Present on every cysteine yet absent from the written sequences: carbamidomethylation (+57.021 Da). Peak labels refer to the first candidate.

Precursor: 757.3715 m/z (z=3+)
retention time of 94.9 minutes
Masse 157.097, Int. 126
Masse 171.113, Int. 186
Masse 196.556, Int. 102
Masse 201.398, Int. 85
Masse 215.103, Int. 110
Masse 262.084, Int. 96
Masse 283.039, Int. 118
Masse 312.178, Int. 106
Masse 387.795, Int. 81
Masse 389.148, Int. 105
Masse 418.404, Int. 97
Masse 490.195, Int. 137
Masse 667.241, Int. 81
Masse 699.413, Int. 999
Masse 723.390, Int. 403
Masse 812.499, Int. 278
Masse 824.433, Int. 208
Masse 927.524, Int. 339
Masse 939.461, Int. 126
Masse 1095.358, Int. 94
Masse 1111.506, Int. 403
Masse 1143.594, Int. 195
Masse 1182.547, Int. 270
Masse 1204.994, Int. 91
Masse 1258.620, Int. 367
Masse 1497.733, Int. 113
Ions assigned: 312.178 = y2; 723.390 = y6; 824.433 = y7; 939.461 = y8; 1111.506 = y10; 1182.547 = y11; 1497.733 = y14; 171.113 = b2; 389.148 = int. CID; 490.195 = int. TCID
Call: AVTCIDLTTLAGDDTPSNIHR (fairly confident)
Chemical formula: C94H156N28O35S
Monoisotopic mass: 2269.1009 Da
Precursor mass error: -3.6 ppm
Bond coverage: 8 of 20
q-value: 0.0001
From protein: Deoxyribose-phosphate aldolase (DERA, A0A671TPJ9)
Location: 50-70
Species: Sparus aurata
Neutral mass: 2269.093 Da

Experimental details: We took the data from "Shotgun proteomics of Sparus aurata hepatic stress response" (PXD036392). Taxonomy: Sparus aurata. Sample conditions: material: liver; trial: net handling; time: 45 days. Digestion was done with trypsin. The instrument in this experiment was Q Exactive.